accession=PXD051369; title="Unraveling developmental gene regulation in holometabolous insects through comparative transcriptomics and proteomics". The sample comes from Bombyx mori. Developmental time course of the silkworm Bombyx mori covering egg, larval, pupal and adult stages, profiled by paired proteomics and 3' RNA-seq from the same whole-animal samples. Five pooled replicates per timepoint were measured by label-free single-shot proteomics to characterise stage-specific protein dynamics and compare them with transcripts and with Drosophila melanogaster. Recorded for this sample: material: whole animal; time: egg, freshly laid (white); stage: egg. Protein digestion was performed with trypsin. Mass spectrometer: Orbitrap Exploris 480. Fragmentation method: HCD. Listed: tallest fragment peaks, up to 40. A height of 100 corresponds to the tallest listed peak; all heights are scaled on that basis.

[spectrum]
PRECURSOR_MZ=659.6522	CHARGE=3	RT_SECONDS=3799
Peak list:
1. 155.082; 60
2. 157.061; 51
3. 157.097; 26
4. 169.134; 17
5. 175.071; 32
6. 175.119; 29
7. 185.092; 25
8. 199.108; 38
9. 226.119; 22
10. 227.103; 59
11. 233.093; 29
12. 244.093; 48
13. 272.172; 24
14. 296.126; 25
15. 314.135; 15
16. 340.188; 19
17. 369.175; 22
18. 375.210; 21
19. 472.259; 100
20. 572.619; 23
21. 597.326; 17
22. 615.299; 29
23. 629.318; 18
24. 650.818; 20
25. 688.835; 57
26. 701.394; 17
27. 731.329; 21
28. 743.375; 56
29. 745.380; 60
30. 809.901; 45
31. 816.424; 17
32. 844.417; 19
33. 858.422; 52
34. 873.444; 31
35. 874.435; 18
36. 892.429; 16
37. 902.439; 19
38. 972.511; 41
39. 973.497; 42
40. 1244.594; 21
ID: SSSPELFTNRDPSSPPMK - 99%
Formula: C84H133N23O30S
Monoisotopic mass: 1975.9309 Da
Bond coverage: 9 of 17
Source protein: CRAL-TRIO domain-containing protein (A0A8R2AJK6)
Species: Bombyx mori
Neutral mass: 1975.935 Da
Order taken from the database: T8-D11, P12-S14, P16-K18
Fragment annotation: y3 = 375.210 | y4 = 472.259 | y7 = 743.375 | y11^2 = 615.299 | y12^2 = 688.835 | y13^2 = 745.380 | y14^2 = 809.901 | y15^2 = 858.422 | y15^3 = 572.619 | b2 = 175.071 | b2-H2O = 157.061 | b3-H2O = 244.093 | int SP-CO = 157.097 | int SP = 185.092 | int PE-CO = 199.108 | int PE = 227.103 | int SPE-H2O = 296.126 | int SPE = 314.135 | int PEL = 340.188 | int PSSP = 369.175